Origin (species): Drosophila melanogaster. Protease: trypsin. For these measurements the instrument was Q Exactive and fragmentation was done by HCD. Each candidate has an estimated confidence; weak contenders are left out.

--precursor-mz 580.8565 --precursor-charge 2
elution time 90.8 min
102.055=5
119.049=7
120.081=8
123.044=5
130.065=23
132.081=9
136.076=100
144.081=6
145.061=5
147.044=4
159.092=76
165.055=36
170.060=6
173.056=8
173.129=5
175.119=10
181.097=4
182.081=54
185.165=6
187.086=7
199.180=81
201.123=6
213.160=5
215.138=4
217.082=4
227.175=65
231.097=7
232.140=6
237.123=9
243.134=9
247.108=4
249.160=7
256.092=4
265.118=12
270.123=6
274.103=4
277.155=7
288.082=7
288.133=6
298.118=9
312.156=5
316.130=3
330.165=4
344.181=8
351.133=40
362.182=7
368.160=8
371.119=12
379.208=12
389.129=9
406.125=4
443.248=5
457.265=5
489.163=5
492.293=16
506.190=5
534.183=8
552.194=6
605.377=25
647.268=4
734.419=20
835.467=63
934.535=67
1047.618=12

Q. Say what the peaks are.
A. {"y1 +R": 175.119, "y2 +G": 232.140, "y3 +F": 379.208, "y4 +L": 492.293, "y5 +L": 605.377, "y6 +E": 734.419, "y7 +T": 835.467, "y8 +V": 934.535, "y9 +L": 1047.618, "b2 +IL": 227.175, "y3-17": 362.182, "a2": 199.180, "internal VTE-18": 312.156, "internal VTE": 330.165, "internal TEL": 344.181, "internal LVTE": 443.248, "internal TELL": 457.265, "E immonium": 102.055, "F immonium": 120.081}

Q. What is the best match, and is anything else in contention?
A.
1. ILVTELLFGR, 99%